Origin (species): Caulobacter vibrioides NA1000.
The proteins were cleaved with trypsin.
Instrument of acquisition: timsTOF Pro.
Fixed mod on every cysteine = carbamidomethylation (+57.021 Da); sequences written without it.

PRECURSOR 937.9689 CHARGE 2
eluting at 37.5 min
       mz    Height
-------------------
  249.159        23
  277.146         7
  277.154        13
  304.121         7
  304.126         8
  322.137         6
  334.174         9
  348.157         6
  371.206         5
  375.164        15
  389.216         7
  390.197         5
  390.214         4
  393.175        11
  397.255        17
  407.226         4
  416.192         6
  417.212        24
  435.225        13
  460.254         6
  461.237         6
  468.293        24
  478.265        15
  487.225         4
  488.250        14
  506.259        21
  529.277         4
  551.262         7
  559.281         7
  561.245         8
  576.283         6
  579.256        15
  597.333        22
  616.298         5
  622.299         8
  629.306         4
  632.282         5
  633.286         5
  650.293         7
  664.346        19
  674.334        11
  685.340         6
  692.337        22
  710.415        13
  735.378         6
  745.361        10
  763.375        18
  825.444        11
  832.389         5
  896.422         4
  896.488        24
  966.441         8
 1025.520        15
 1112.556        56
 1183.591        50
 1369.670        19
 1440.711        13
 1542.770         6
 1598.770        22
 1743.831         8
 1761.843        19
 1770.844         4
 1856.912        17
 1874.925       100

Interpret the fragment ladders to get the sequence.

With m/z 937.9689 and charge 2+, the precursor has a neutral mass of 1873.923 Da.

The y series goes from the C-terminus, and its starting value is water plus a proton (19.018):
y ion 397.255: +378.237 = a gap of unknown composition
y ion 468.293: +71.038 = A
y ion 597.333: +129.040 = E
y ion 710.415: +113.082 = L/I
y ion 825.444: +115.029 = D
y ion 896.488: +71.044 = A
y ion 1025.520: +129.032 = E
y ion 1112.556: +87.036 = S
y ion 1183.591: +71.035 = A
y ion 1369.670: +186.079 = W
y ion 1440.711: +71.041 = A
y ion 1598.770: +158.059 = a gap that may be A + S, or G + T (this step gives no order)
y ion 1761.843: +163.073 = Y
Last y -> MH+ (whole peptide): 113.09 = L/I

b-ion ladder, read starting at the N-terminus, from a single proton (1.007):
b2 277.154: +276.147 = a gap that may be L/I + Y (this step gives no order)
b3 334.174: +57.020 = G
b4 435.225: +101.051 = T
b5 506.259: +71.034 = A
b6 692.337: +186.078 = W
b7 763.375: +71.038 = A

Putting the steps together: LYGTAWASEADLEA[378.237]. This is not a full sequence. L stands for leucine or isoleucine, which have the same mass.

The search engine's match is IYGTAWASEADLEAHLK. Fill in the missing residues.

The gap of 378.237 is HLK, calculated 378.238.
Whole peptide: calculated 1873.921 Da, measured 1873.923.

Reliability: secure, 99%
Fragment matches: 397.255 y3, 468.293 y4, 597.333 y5, 710.415 y6, 825.444 y7, 896.488 y8, 1025.520 y9, 1112.556 y10, 1183.591 y11, 1369.670 y12, 685.340 y12++, 1440.711 y13, 1598.770 y15, 1761.843 y16, 277.154 b2, 334.174 b3, 435.225 b4, 506.259 b5, 692.337 b6, 763.375 b7, 1743.831 y16-H2O, 417.212 b4-H2O, 488.250 b5-H2O, 674.334 b6-H2O, 745.361 b7-H2O, 832.389 b8-H2O, 249.159 a2, 407.226 a4, 478.265 a5, 664.346 a6, 735.378 a7, 1874.925 prec, 304.126 YGT-H2O internal, 322.137 YGT internal, 393.175 YGTA internal, 416.192 GTAW internal